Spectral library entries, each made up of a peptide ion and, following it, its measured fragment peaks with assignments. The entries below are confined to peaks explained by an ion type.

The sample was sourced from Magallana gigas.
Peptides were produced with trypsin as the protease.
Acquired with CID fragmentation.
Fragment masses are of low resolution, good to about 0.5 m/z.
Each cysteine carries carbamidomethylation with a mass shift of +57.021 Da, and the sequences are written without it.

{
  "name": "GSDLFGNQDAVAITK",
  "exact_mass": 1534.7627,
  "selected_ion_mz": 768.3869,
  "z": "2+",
  "peakList": [[432.3, 28, "y4"], [520.4, 41, "b5"], [582.4, 11, "y11^2"], [638.9, 12, "y12^2"], [717.5, 15, "y7"], [845.5, 16, "y8"], [959.4, 18, "y9"], [1016.5, 100, "y10"], [1017.5, 18, "y10+i"], [1087.5, 11, "b11-17"], [1104.4, 20, "b11"], [1163.6, 41, "y11"], [1164.6, 11, "y11+i"], [1288.6, 30, "b13"], [1289.6, 12, "b13+i"]]
}
How sure: confident

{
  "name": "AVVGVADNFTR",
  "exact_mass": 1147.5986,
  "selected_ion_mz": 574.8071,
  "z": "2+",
  "peakList": [[276.3, 6, "y2"], [327.3, 15, "b4"], [426.4, 30, "b5"], [469.4, 6, "a6"], [489.8, 100, "y9^2"], [497.4, 17, "b6"], [537.3, 8, "y4"], [539.5, 8, "y10^2"], [566.1, 64, "precursor-18^2"], [652.4, 25, "y5"], [653.4, 6, "y5+i"], [723.4, 86, "y6"], [724.4, 10, "y6+i"], [822.4, 13, "y7"], [873.5, 6, "b9"], [879.5, 41, "y8"], [974.5, 10, "b10"], [978.5, 13, "y9"]]
}
How sure: confident